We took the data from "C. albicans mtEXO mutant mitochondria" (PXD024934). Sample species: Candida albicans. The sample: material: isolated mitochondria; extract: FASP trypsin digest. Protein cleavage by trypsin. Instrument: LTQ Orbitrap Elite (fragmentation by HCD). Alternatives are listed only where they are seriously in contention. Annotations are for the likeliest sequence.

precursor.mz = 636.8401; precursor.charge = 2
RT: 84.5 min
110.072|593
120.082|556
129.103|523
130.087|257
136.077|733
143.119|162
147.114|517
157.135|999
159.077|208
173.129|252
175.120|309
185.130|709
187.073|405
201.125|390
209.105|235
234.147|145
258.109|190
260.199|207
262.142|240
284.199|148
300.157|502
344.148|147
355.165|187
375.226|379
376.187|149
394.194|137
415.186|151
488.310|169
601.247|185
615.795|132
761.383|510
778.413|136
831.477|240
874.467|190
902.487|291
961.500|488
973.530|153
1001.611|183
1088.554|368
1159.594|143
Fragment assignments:
* 129.10 = y1-H2O+
* 130.09 = y1-NH3+
* 147.11 = y1+
* 157.14 = a2+
* 185.13 = b2+
* 258.11 = int ADA
* 262.14 = y2+
* 300.16 = b3+
* 344.15 = int DDL
* 375.23 = y3+
* 415.19 = int ADDL
* 488.31 = y4+
* 902.49 = y8+
* 973.53 = y9+
* 1088.55 = y10+
* 1159.59 = y11+
Sequences that fit:
#1 LADAADDLILDK: near certain
PTMs: none | Mass error: +3.7 ppm | Backbone bonds with an ion: 8 of 11 | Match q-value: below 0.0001 | Protein: Translation initiation factor RLI1 (RLI1, Q5AI20) | Position in protein: 353-364 | Taxon: Candida albicans | Order not shown by the fragments: A5-L8